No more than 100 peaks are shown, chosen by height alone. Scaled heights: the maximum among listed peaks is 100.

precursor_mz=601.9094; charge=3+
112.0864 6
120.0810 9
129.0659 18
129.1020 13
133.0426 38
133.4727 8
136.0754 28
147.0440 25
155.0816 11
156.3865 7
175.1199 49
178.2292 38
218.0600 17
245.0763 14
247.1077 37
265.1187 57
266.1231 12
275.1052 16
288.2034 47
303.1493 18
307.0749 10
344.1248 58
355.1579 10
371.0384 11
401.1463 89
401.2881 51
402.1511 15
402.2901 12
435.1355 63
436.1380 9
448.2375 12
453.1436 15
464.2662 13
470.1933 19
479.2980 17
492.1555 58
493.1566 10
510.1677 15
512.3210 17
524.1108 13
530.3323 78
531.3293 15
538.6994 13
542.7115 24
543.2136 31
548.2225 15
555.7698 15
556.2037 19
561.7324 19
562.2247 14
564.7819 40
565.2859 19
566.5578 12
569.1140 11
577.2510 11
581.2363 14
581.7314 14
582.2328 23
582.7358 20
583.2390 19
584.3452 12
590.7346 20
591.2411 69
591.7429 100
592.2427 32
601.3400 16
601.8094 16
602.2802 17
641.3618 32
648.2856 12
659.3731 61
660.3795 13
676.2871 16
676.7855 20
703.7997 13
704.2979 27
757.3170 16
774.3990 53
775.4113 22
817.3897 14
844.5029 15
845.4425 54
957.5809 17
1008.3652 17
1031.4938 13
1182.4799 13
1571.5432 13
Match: EYC[Carbamidomethyl]GIPGEADEELLR plus an iron(III) ion in place of three protons (+52.911 Da), site not determined (probable)
Neutral mass: 1802.706 Da
Explained peaks: 112.0864 [immonium R-NH3], 133.0426 [immonium C(cam)], 136.0754 [immonium Y], 155.0816 [internal PG], 175.1199 [y1+], 218.0600 [internal C[Carbamidomethyl]G], 245.0763 [internal DE], 265.1187 [a2+], 266.1231 [a2+ iso1], 275.1052 [b2-H2O+], 288.2034 [y2+], 401.2881 [y3+], 402.2901 [y3+ iso1], 435.1355 [b3-H2O+], 436.1380 [b3-H2O+ iso1], 453.1436 [b3+], 492.1555 [b4-H2O+], 493.1566 [b4-H2O+ iso1], 510.1677 [b4+], 512.3210 [y4-H2O+], 530.3323 [y4+], 542.7115 [y9++], 543.2136 [y9++ iso1], 582.2328 [y10-H2O++], 582.7358 [y10-H2O++ iso1], 583.2390 [y10-H2O++ iso2], 591.2411 [y10++], 591.7429 [y10++ iso1], 592.2427 [y10++ iso2], 641.3618 [y5-H2O+], 659.3731 [y5+], 660.3795 [y5+ iso1], 676.2871 [y12++], 676.7855 [y12++ iso1], 774.3990 [y6+], 845.4425 [y7+]

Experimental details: The proteins underwent trypsin digestion. The peptide ions were fragmented by HCD; the mass spectrometer was Orbitrap Fusion Lumos.